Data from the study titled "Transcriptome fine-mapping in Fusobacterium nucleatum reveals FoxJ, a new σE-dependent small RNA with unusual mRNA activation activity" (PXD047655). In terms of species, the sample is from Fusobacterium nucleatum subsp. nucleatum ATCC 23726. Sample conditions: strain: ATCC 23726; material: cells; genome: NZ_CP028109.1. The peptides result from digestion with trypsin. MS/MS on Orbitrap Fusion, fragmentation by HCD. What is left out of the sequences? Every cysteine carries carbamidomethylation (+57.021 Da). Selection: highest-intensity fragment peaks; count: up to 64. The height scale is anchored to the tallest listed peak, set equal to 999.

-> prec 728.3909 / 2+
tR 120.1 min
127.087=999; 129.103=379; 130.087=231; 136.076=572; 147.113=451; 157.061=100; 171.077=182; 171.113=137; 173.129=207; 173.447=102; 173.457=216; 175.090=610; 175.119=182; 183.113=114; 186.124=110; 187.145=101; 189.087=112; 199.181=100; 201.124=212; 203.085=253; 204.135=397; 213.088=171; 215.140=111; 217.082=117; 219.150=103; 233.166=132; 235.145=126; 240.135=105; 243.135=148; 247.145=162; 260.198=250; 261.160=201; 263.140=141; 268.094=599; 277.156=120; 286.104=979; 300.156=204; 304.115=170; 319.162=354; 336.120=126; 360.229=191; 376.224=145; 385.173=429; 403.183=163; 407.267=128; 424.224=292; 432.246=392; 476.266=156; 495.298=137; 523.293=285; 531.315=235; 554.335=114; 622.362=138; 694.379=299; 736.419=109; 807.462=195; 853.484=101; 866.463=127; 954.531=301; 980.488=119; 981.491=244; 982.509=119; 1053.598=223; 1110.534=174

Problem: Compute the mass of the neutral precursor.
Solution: 1454.767 Da, found by subtracting 1.00728 from the m/z and multiplying the difference by 2.

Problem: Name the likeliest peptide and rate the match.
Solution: DSTVVFLYVIDGK
How sure: 99%

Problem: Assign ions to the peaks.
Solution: 129.103 -> y1-H2O; 130.087 -> y1-NH3; 136.076 -> immonium Y; 147.113 -> y1; 186.124 -> y2-H2O; 204.135 -> y2; 286.104 -> b3-H2O; 304.115 -> b3; 319.162 -> y3; 360.229 -> int VFL; 376.224 -> int LYV; 385.173 -> b4-H2O; 403.183 -> b4; 424.224 -> int FLY; 432.246 -> y4; 523.293 -> int VFLY; 531.315 -> y5; 694.379 -> y6; 807.462 -> y7; 954.531 -> y8; 1053.598 -> y9

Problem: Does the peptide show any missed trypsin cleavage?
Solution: There are none.